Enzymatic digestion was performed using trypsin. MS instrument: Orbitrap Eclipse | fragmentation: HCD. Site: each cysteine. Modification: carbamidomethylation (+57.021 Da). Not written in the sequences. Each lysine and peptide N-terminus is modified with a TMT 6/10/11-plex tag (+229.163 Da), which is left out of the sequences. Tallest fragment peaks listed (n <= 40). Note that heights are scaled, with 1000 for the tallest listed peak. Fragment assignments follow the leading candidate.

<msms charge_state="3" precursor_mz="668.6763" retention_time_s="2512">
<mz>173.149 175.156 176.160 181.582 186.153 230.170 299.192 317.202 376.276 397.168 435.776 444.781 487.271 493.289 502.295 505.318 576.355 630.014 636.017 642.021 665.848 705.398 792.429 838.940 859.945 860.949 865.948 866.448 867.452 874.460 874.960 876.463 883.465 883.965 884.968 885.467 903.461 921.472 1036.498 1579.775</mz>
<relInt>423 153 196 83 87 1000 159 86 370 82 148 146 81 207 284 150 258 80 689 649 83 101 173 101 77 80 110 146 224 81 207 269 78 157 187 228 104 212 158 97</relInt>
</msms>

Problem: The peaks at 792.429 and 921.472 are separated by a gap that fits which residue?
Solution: The gap is 129.043, which matches glutamate (E), residue mass 129.043.

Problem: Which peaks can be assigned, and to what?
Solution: y1 +K 376.276, y2 +E 505.318, y3 +A 576.355, y4 +E 705.398, y5 +S 792.429, y6 +E 921.472, y7 +D 1036.498, b1 +S[Phospho] 397.168, y6-H2O 903.461, b4-H3PO4++ 435.776, b5-H3PO4++ 493.289, b8-H3PO4++ 665.848, precursor-H3PO4+++ 636.017, tag ion 230.170

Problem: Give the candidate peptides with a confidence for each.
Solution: S[Phospho]VKDDESEAEK, 99%

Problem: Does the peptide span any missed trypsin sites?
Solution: Cleavage did not occur after K3; the total is 1.